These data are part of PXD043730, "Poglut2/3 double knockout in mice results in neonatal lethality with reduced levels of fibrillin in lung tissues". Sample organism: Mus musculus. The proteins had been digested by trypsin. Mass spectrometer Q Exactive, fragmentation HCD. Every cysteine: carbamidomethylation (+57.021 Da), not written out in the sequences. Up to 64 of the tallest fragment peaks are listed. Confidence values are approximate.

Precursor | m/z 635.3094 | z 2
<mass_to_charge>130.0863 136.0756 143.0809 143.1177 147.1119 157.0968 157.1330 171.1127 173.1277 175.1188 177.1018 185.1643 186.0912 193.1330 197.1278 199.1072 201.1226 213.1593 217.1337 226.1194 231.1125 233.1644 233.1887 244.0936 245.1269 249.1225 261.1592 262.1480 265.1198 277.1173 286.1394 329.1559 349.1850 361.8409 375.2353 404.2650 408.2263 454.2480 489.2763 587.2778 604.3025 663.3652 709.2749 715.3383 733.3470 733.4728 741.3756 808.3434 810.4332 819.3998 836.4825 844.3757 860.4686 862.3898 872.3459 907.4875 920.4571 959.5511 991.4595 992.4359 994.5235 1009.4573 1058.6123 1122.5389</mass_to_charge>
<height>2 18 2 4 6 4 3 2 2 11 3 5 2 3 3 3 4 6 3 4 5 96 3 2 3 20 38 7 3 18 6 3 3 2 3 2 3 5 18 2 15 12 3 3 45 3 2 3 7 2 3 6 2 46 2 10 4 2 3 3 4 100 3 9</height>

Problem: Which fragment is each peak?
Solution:
175.1188,y1
262.1480,y2
375.2353,y3
489.2763,y4
604.3025,y5
733.3470,y6
862.3898,y7
1009.4573,y8
1122.5389,y9
261.1592,b2
408.2263,b3
245.1269,y2-NH3
587.2778,y5-NH3
715.3383,y6-H2O
844.3757,y7-H2O
992.4359,y8-NH3
233.1644,a2
173.1277,int(LS-CO)
201.1226,int(LS)
249.1225,int(FE-CO)
277.1173,int(FE)

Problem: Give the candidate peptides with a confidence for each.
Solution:
1. FLFEEDNLSR 99%

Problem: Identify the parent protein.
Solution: Matrilin-2 (Matn2, O08746), residues 884 to 893.